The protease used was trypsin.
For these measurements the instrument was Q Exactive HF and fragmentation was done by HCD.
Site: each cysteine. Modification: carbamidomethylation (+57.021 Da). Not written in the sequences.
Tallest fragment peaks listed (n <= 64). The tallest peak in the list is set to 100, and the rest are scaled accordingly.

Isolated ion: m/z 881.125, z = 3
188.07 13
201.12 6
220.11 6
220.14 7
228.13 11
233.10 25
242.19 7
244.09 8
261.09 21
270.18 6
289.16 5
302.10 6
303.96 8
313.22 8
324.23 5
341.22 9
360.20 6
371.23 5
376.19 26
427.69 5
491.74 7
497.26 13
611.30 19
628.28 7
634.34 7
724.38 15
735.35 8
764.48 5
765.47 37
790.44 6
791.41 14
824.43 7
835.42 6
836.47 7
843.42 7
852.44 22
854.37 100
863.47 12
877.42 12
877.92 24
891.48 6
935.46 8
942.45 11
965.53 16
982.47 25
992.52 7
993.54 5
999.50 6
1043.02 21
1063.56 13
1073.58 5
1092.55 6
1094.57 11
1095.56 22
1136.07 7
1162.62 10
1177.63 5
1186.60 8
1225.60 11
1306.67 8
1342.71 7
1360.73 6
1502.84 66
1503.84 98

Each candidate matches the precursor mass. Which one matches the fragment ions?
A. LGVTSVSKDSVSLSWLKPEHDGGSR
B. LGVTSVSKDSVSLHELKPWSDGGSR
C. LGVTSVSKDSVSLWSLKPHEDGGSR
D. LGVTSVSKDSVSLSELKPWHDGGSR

The peptide is LGVTSVSKDSVSLSWLKPEHDGGSR (A). The matched b and y ions number 17 for A, 10 for B, 15 for C and 12 for D.

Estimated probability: 99%
Fragment ions: {"376.19": "y_4+", "628.28": "y_6+", "854.37": "y_8+", "427.69": "y_8++", "982.47": "y_9+", "491.74": "y_9++", "1095.56": "y_10+", "935.46": "y_17++", "999.50": "y_18++", "1043.02": "y_19++", "1092.55": "y_20++", "1136.07": "y_21++", "1186.60": "y_22++", "824.43": "y_23+++", "270.18": "b_3+", "371.23": "b_4+", "1073.58": "b_11+", "1360.73": "b_14+", "1342.71": "b_14-H2O+", "1225.60": "b_24-NH3++", "242.19": "a_3+"}